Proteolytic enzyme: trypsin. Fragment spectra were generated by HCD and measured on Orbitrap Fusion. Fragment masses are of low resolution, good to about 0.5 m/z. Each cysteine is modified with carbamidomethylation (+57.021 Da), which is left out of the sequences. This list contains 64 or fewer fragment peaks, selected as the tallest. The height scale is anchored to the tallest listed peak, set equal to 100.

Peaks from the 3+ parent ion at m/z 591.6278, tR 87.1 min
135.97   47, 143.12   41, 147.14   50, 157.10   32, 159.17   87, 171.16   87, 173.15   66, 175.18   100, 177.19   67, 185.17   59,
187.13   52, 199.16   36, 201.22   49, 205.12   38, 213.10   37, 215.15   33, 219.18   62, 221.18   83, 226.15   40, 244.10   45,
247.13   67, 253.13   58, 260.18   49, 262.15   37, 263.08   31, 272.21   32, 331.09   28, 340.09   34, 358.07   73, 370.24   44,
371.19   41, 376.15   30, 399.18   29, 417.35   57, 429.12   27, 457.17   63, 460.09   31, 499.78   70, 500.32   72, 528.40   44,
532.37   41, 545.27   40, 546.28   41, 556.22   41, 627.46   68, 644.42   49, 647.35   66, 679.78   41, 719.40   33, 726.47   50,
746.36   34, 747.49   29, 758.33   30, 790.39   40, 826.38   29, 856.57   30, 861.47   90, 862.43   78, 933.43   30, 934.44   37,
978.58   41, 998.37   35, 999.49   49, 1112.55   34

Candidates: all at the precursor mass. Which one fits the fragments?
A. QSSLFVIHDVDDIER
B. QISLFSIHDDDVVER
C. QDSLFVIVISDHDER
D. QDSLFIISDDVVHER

Option: A; peptide: QSSLFVIHDVDDIER.

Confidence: 0.99
Peaks accounted for: 175.18 [y1+] | 417.35 [y3+] | 532.37 [y4+] | 647.35 [y5+] | 746.36 [y6+] | 861.47 [y7+] | 998.37 [y8+] | 499.78 [y8++] | 556.22 [y9++] | 679.78 [y11++] | 457.17 [b8++] | 399.18 [b4-NH3+ or y3-H2O+]